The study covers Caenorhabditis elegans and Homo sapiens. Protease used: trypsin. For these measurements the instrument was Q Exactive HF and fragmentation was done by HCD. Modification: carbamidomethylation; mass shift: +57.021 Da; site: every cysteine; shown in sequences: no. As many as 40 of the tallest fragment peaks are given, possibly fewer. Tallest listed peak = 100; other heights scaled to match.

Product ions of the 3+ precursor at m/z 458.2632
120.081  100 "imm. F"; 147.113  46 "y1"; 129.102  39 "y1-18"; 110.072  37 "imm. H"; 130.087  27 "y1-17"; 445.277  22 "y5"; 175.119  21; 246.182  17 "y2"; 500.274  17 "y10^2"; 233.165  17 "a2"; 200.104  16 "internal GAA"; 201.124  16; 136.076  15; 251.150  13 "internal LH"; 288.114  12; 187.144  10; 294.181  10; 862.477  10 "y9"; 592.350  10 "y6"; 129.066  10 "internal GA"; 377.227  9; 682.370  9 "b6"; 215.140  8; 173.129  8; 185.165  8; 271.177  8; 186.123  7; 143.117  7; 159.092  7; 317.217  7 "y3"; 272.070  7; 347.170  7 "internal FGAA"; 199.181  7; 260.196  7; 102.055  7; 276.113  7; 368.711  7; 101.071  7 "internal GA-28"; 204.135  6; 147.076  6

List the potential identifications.
LFLHGNVFGAAVK (prob. 99%)

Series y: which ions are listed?
y1, y2, y3, y5, y6, y9 and y10.

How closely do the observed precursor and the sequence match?
Calculated m/z 458.2627 implies an error of +1.1 ppm.

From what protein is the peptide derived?
Acyl-coenzyme A oxidase acox-3 (acox-3, Q20992, Caenorhabditis elegans), residues 103 to 115.

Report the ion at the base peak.
You are looking at imm. F at m/z 120.081, which corresponds to the immonium ion of phenylalanine.